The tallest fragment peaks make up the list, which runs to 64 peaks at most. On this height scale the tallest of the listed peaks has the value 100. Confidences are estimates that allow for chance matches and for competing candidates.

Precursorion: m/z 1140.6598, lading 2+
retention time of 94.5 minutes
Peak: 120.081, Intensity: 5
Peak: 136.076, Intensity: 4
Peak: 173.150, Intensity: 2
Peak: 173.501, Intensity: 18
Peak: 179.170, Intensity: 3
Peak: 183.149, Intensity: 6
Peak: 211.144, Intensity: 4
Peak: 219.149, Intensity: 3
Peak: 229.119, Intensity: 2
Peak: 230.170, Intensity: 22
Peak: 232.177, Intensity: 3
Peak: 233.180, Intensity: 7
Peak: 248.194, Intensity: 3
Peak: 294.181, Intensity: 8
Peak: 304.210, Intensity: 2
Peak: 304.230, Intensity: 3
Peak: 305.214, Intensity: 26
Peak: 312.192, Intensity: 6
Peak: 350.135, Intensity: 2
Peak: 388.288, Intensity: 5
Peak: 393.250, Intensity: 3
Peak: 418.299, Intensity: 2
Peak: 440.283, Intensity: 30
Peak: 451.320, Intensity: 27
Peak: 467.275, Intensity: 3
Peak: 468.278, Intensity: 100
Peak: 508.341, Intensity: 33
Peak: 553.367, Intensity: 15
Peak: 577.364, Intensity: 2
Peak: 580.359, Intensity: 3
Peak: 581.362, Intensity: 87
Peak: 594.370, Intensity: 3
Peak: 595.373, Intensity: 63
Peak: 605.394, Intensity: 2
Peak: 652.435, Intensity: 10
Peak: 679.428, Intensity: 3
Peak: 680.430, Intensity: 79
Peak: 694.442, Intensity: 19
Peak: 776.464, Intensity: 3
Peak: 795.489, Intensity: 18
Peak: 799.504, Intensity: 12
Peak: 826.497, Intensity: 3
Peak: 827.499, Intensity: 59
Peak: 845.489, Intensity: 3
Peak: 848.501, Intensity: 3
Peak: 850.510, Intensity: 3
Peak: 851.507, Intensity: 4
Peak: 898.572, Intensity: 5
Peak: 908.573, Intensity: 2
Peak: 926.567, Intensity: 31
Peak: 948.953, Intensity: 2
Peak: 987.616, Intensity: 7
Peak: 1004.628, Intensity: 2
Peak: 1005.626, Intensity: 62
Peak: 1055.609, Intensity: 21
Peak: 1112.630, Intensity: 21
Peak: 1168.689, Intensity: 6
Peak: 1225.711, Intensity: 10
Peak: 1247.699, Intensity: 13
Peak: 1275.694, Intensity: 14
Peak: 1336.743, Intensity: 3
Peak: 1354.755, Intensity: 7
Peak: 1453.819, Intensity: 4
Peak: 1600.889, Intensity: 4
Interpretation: [TMTpro]-YIVFVEGYPLTVSGK[TMTpro]
Confidence: very high
Also possible: none
Mods: a TMTpro tag on the N-terminus and a TMTpro tag on K15
Calculated monoisotopic mass: 2279.3063 Da
Precursor mass error: -0.5 ppm
Share of listed intensity explained: 88%
Bond coverage: 14 of 14
Observed mass: 2279.305 Da
Stretches of unproven order: none
Ion assignments: 451.320 = y1; 508.341 = y2; 595.373 = y3; 694.442 = y4; 795.489 = y5; 908.573 = y6; 1005.626 = y7; 1168.689 = y8; 1225.711 = y9; 1354.755 = y10; 1453.819 = y11; 1600.889 = y12; 468.278 = b1; 581.362 = b2; 680.430 = b3; 827.499 = b4; 926.567 = b5; 1055.609 = b6; 1112.630 = b7; 1275.694 = b8; 577.364 = y3-18; 987.616 = y7-18; 1336.743 = y10-18; 440.283 = a1; 553.367 = a2; 652.435 = a3; 799.504 = a4; 898.572 = a5; 1247.699 = a8; 183.149 = int(PL-28); 211.144 = int(PL); 229.119 = int(VE); 294.181 = int(PLT-18); 312.192 = int(PLT); 350.135 = int(EGY); 120.081 = immonium F; 136.076 = immonium Y; 305.214 = whole tag

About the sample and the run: Organism: Rattus norvegicus. Sample details: material: whole brain. Proteins were cut into peptides with trypsin. The mass spectrometer used was Orbitrap Fusion, with HCD as the fragmentation method.